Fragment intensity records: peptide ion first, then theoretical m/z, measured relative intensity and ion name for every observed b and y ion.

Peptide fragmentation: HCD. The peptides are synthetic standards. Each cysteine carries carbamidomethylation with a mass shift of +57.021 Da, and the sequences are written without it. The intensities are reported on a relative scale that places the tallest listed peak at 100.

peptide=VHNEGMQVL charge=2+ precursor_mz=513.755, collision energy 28
pic 132.102 / 21 "y1"
pic 231.170 / 24 "y2"
pic 237.135 / 5 "b2"
pic 269.124 / 1 "b5^2"
pic 334.645 / 8 "b6^2"
pic 351.178 / 3 "b3"
pic 398.674 / 23 "b7^2"
pic 448.208 / 6 "b8^2"
pic 480.220 / 6 "b4"
pic 537.242 / 15 "b5"
pic 668.282 / 42 "b6"
pic 796.341 / 100 "b7"
pic 895.409 / 23 "b8"

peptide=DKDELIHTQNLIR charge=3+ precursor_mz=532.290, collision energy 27
pic 175.119 / 7 "y1"
pic 244.129 / 11 "b2"
pic 288.203 / 1 "y2"
pic 359.156 / 8 "b3"
pic 372.722 / 4 "y6^2"
pic 401.287 / 2 "y3"
pic 426.217 / 10 "b7^2"
pic 441.251 / 24 "y7^2"
pic 476.740 / 5 "b8^2"
pic 488.199 / 2 "b4"
pic 497.793 / 9 "y8^2"
pic 515.330 / 8 "y4"
pic 540.770 / 2 "b9^2"
pic 554.335 / 10 "y9^2"
pic 597.791 / 2 "b10^2"
pic 601.283 / 4 "b5"
pic 618.857 / 19 "y10^2"
pic 643.389 / 10 "y5"
pic 654.333 / 3 "b11^2"
pic 676.370 / 100 "y11^2"
pic 714.367 / 6 "b6"
pic 744.436 / 19 "y6"
pic 851.426 / 2 "b7"
pic 881.495 / 8 "y7"
pic 994.579 / 1 "y8"

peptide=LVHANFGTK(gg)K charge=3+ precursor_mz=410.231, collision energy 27
pic 147.113 / 17 "y1"
pic 213.160 / 18 "b2"
pic 245.653 / 16 "y3^2"
pic 268.153 / 9 "b5^2"
pic 274.164 / 2 "y4^2"
pic 341.687 / 4 "b6^2"
pic 347.698 / 8 "y5^2"
pic 350.219 / 44 "b3"
pic 370.198 / 5 "b7^2"
pic 389.251 / 23 "y2"
pic 421.256 / 23 "b4"
pic 490.298 / 100 "y3"
pic 508.767 / 51 "y8^2"
pic 535.299 / 73 "b5"
pic 547.320 / 64 "y4"
pic 682.367 / 9 "b6"
pic 694.388 / 16 "y5"
pic 739.389 / 6 "b7"
pic 808.431 / 10 "y6"
pic 840.436 / 2 "b8"
pic 879.468 / 12 "y7"

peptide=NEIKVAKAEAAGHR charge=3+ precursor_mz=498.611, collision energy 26
pic 175.119 / 26 "y1"
pic 220.622 / 2 "y4^2"
pic 244.093 / 61 "b2"
pic 256.140 / 3 "y5^2"
pic 320.662 / 6 "y6^2"
pic 356.180 / 27 "y7^2"
pic 357.177 / 26 "b3"
pic 369.199 / 22 "y3"
pic 392.240 / 6 "b7^2"
pic 420.228 / 7 "y8^2"
pic 427.758 / 8 "b8^2"
pic 440.236 / 32 "y4"
pic 455.746 / 17 "y9^2"
pic 492.280 / 20 "b9^2"
pic 505.281 / 55 "y10^2"
pic 511.274 / 51 "y5"
pic 527.798 / 8 "b10^2"
pic 563.317 / 5 "b11^2"
pic 569.328 / 99 "y11^2"
pic 584.340 / 9 "b5"
pic 625.870 / 100 "y12^2"
pic 640.316 / 23 "y6"
pic 655.377 / 11 "b6"
pic 660.357 / 11 "b13^2"
pic 690.391 / 7 "y13^2"
pic 711.353 / 22 "y7"
pic 783.472 / 8 "b7"
pic 839.448 / 2 "y8"
pic 910.485 / 5 "y9"
pic 1009.554 / 2 "y10"

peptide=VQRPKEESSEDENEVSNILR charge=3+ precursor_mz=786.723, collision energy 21
pic 175.119 / 29 "y1"
pic 228.134 / 8 "b2"
pic 288.203 / 26 "y2"
pic 384.235 / 25 "b3"
pic 401.287 / 10 "y3"
pic 434.238 / 8 "b7^2"
pic 477.754 / 10 "b8^2"
pic 515.330 / 16 "y4"
pic 521.270 / 10 "b9^2"
pic 585.791 / 50 "b10^2"
pic 602.362 / 94 "y5"
pic 609.383 / 5 "b5"
pic 643.305 / 88 "b11^2"
pic 659.318 / 4 "y11^2"
pic 701.430 / 74 "y6"
pic 702.834 / 5 "y12^2"
pic 707.826 / 60 "b12^2"
pic 738.426 / 4 "b6"
pic 746.350 / 6 "y13^2"
pic 764.847 / 48 "b13^2"
pic 810.871 / 4 "y14^2"
pic 829.369 / 100 "b14^2"
pic 830.473 / 25 "y7"
pic 867.468 / 6 "b7"
pic 875.392 / 4 "y15^2"
pic 878.903 / 72 "b15^2"
pic 922.419 / 12 "b16^2"
pic 944.516 / 40 "y8"
pic 979.440 / 12 "b17^2"
pic 987.966 / 9 "y17^2"
pic 1035.982 / 13 "b18^2"
pic 1073.559 / 25 "y9"
pic 1092.524 / 22 "b19^2"
pic 1170.575 / 4 "b10"
pic 1188.585 / 19 "y10"
pic 1285.602 / 4 "b11"
pic 1317.628 / 3 "y11"

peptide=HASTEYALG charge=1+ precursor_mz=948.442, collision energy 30
pic 209.103 / 100 "b2"
pic 296.135 / 24 "b3"
pic 397.183 / 16 "b4"
pic 526.226 / 61 "b5"
pic 689.289 / 60 "b6"
pic 760.326 / 85 "b7"
pic 873.410 / 45 "b8"

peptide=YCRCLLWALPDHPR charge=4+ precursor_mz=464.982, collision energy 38
pic 137.082 / 5 "y3^3"
pic 175.119 / 21 "y1"
pic 205.119 / 7 "y3^2"
pic 262.632 / 1 "y4^2"
pic 272.172 / 44 "y2"
pic 311.159 / 50 "y5^2"
pic 320.620 / 7 "b4^2"
pic 324.101 / 4 "b2"
pic 367.701 / 6 "y6^2"
pic 409.231 / 90 "y3"
pic 480.202 / 13 "b3"
pic 524.258 / 17 "y4"
pic 562.262 / 20 "b8^2"
pic 621.310 / 100 "y5"
pic 640.233 / 24 "b4"
pic 734.394 / 19 "y6"
pic 753.317 / 21 "b5"
pic 805.432 / 24 "y7"
pic 866.401 / 11 "b6"
pic 991.511 / 1 "y8"

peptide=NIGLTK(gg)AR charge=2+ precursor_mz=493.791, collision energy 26
pic 175.119 / 1 "y1"
pic 228.134 / 20 "b2"
pic 246.156 / 2 "y2"
pic 285.156 / 8 "b3"
pic 371.216 / 2 "b6^2"
pic 380.227 / 2 "y6^2"
pic 398.240 / 2 "b4"
pic 436.769 / 5 "y7^2"
pic 488.294 / 5 "y3"
pic 589.342 / 19 "y4"
pic 702.426 / 9 "y5"
pic 741.425 / 2 "b6"
pic 759.447 / 100 "y6"